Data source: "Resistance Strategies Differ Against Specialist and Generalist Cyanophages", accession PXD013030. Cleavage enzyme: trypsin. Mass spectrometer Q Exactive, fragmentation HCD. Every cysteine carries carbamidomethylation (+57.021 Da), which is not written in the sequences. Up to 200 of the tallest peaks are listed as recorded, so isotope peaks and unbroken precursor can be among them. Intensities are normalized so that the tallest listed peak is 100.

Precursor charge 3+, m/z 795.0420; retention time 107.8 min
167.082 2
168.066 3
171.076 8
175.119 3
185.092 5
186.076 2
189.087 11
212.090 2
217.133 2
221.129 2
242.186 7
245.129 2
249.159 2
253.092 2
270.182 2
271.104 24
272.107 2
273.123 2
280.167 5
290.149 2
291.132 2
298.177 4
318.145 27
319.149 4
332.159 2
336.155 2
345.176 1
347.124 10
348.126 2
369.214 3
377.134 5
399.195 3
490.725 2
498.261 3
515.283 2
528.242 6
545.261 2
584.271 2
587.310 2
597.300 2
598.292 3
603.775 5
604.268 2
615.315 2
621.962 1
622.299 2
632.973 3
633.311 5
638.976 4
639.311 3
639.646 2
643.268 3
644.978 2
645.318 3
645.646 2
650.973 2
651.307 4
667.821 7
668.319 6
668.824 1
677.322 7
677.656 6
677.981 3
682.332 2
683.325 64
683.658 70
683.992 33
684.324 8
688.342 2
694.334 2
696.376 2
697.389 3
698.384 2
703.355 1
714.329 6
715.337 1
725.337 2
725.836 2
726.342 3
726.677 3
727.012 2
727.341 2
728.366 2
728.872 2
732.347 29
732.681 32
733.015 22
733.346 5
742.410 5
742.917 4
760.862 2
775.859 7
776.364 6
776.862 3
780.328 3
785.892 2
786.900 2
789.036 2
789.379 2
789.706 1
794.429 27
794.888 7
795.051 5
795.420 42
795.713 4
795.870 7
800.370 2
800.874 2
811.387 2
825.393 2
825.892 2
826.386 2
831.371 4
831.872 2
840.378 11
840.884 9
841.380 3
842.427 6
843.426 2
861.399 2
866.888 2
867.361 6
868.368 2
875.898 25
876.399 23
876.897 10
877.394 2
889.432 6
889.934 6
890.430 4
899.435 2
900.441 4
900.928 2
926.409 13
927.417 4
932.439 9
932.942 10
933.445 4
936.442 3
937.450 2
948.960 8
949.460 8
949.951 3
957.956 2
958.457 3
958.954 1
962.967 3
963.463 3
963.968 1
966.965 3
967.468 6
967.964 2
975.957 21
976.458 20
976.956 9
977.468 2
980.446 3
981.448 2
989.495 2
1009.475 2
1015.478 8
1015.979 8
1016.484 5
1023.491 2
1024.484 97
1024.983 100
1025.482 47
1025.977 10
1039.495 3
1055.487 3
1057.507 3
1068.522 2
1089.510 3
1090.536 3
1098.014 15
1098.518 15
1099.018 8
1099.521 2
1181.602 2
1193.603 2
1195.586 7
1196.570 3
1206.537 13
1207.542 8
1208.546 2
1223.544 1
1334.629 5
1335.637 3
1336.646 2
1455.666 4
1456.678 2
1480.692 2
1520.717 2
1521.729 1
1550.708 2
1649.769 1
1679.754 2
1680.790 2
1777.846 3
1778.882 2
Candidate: STFPSLAETDKPELSHDEKHD (firm, 99%)
Calculated monoisotopic mass: 2382.0975 Da
Precursor error: +2.8 ppm
Matched intensity: 69%
Bonds covered: 17 of 20
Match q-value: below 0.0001
Measured neutral mass: 2382.104 Da
Residues whose order the peaks leave open: S1-T2, P12-E13, H20-D21
Annotation: y2 271.104, y3 399.195, y4 528.242, y5 643.268, y6 780.328, y7 867.361, y8 980.446, y8(2+) 490.725, y10 1206.537, y10(2+) 603.775, y11 1334.629, y11(2+) 667.821, y12(2+) 725.337, y13 1550.708, y13(2+) 775.859, y14 1679.754, y14(2+) 840.378, y15(2+) 875.898, y16(2+) 932.439, y17(2+) 975.957, y18(2+) 1024.484, y18(3+) 683.325, y19(2+) 1098.014, y19(3+) 732.347, b2 189.087, b3 336.155, y2-H2O 253.092, y14-H2O(2+) 831.371, y15-H2O(2+) 866.888, y18-H2O(2+) 1015.478, y19-NH3(2+) 1089.510, b2-H2O 171.076, b3-H2O 318.145, b6-H2O 615.315, precursor-H2O(3+) 789.036, internal PS-H2O 167.082, internal PS 185.092, internal FP-CO 217.133, internal FP 245.129, internal PSL-H2O 280.167, internal PSL 298.177, internal FPS 332.159, internal TDK 345.176, internal PSLA 369.214, y2 M+1 272.107, b3-H2O M+1 319.149, y11(2+) M+1 668.319, y11(2+) M+2 668.824, y18(3+) M+1 683.658, y18(3+) M+2 683.992, y18(3+) M+3 684.324, y12(2+) M+1 725.836, y19(3+) M+1 732.681, y19(3+) M+2 733.015, y19(3+) M+3 733.346, y13(2+) M+1 776.364, y13(2+) M+2 776.862, y14-H2O(2+) M+1 831.872, y14(2+) M+1 840.884, y14(2+) M+2 841.380, y7 M+1 868.368, y15(2+) M+1 876.399, y15(2+) M+2 876.897, y15(2+) M+3 877.394, y16(2+) M+1 932.942, y16(2+) M+2 933.445, y17(2+) M+1 976.458, y17(2+) M+2 976.956, y8 M+1 981.448, y18-H2O(2+) M+1 1015.979, y18-H2O(2+) M+2 1016.484, y18(2+) M+1 1024.983, y18(2+) M+2 1025.482, y18(2+) M+3 1025.977, y19(2+) M+1 1098.518, y19(2+) M+2 1099.018, y19(2+) M+3 1099.521, y10 M+1 1207.542, y10 M+2 1208.546, y11 M+1 1335.637, y11 M+2 1336.646